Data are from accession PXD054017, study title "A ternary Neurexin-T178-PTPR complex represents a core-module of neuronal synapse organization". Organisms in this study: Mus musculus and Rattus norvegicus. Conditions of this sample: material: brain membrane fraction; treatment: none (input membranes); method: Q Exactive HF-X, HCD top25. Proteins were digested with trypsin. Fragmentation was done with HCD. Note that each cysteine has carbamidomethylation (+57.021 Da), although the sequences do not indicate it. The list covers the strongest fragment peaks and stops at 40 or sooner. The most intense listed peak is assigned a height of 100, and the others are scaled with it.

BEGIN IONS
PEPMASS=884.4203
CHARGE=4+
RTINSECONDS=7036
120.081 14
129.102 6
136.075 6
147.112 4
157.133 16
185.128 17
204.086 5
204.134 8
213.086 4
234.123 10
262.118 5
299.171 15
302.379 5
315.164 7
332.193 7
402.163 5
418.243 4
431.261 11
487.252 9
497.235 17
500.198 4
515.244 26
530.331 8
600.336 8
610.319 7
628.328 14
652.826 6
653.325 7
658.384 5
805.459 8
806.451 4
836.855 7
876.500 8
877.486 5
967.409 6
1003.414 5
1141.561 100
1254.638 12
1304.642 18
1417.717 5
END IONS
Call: IANFTSDVEYSDDHCHLILPDSEAFQVVQGK
Chance of being right: 90%
Other contenders: -
Modified residues: only the fixed ones
Matched intensity: 42%
Cleavages seen: 12 of 30
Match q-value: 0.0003
Precursor neutral mass: 3533.652 Da
Annotated peaks: y1 +K (147.112) | y2 +G (204.134) | y3 +Q (332.193) | y4 +V (431.261) | y5 +V (530.331) | y6 +Q (658.384) | y7 +F (805.459) | y8 +A (876.500) | y12 (1304.642) | y12++ (652.826) | y13 +L (1417.717) | b2 +IA (185.128) | b3 +N (299.171) | y1-H2O (129.102) | y3-NH3 (315.164) | a2 (157.133) | internal-PDSEA (500.198) | F immonium (120.081) | Y immonium (136.075) | y12++ iso1 (653.325) | y7 iso1 (806.451)